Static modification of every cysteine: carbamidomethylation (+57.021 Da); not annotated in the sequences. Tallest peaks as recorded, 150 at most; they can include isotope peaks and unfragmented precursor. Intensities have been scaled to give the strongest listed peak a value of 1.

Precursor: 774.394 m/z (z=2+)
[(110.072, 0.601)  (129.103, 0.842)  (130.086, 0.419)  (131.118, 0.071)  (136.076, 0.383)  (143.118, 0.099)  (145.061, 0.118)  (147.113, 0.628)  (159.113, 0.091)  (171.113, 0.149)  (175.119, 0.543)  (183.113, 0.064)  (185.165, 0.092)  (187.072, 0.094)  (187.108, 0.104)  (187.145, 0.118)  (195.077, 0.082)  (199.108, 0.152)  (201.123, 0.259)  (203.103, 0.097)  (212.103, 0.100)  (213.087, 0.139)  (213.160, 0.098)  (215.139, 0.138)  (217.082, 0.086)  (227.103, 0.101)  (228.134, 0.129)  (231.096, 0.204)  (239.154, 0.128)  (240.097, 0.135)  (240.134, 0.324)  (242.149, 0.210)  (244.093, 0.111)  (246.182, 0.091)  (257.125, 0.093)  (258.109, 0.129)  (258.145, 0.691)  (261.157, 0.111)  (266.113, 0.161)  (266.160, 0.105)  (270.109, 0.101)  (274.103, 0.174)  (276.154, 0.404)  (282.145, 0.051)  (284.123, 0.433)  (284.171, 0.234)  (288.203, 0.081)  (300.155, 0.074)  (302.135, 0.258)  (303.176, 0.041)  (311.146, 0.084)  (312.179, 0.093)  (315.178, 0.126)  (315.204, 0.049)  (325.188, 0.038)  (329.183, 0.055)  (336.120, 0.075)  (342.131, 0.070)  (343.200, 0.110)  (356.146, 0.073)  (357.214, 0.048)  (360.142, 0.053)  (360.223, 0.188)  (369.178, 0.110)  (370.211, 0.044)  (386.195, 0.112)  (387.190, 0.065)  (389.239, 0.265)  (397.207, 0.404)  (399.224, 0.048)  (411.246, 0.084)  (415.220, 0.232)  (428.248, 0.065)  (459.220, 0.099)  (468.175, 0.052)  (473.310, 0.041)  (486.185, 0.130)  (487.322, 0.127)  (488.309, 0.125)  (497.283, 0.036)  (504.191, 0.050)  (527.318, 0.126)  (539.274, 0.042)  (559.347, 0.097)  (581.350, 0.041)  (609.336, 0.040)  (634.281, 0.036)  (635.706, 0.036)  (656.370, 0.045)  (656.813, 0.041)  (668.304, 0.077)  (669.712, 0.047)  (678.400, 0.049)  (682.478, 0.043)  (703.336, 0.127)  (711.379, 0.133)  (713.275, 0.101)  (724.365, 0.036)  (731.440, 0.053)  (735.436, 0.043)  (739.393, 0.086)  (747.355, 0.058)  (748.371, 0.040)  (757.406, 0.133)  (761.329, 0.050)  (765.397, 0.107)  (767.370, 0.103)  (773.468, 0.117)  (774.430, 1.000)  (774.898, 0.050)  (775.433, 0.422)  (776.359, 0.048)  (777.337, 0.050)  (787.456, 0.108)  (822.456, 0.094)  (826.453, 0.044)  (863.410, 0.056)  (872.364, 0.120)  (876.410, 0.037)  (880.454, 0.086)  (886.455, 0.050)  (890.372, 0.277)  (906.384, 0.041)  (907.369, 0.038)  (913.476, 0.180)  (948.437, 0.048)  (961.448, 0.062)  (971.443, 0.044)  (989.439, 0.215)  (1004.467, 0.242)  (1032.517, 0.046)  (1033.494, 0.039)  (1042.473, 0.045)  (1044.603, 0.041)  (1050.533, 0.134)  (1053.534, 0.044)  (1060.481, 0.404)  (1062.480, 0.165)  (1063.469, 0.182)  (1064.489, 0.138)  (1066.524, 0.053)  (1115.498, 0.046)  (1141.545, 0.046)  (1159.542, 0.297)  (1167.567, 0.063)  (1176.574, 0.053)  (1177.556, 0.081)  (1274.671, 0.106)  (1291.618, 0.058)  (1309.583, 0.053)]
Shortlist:
1. SGETEEKEVAVIEK, probability 0.99
Elemental formula: C65H110N16O27; Explained intensity: 31%; Backbone bonds with an ion: 10 of 13; Protein: cAMP-dependent protein kinase type II regulatory subunit (G4LV34); Position in protein: 293-306; Precursor neutral mass: 1546.773 Da; Order not shown by the fragments: S1-G2, T4-E5, E6-K7
Annotated peaks:
y1+ +K 147.11
y2+ +E 276.15
y3+ +I 389.24
y4+ +V 488.31
y5+ +A 559.35
y7+ +EV 787.46
y9+ +EK 1044.60
y11+ +TE 1274.67
b2+ +SG 145.06
b3+ +E 274.10
b5+ +TE 504.19
b7+ +EK 761.33
b8+ +E 890.37
b9+ +V 989.44
b10+ +A 1060.48
b11+ +V 1159.54
y1-H2O+ 129.10
y1-NH3+ 130.09
y2-H2O+ 258.15
b5-H2O+ 486.19
b8-H2O+ 872.36
b10-H2O+ 1042.47
b11-H2O+ 1141.55
a9+ 961.45
parent-H2O++ 765.40
internal EVA-H2O 282.15
internal EVA 300.16
internal ETE-H2O 342.13
internal KEV 357.21
internal ETE 360.14
internal EEK-H2O 369.18
internal EEK 387.19
internal EVAV 399.22
internal KEVA 428.25

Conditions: Sample species: Schistosoma mansoni. Conditions of this sample: material: male head; time: adult, 45 days after mouse infection; sex: male. The peptides result from digestion with trypsin.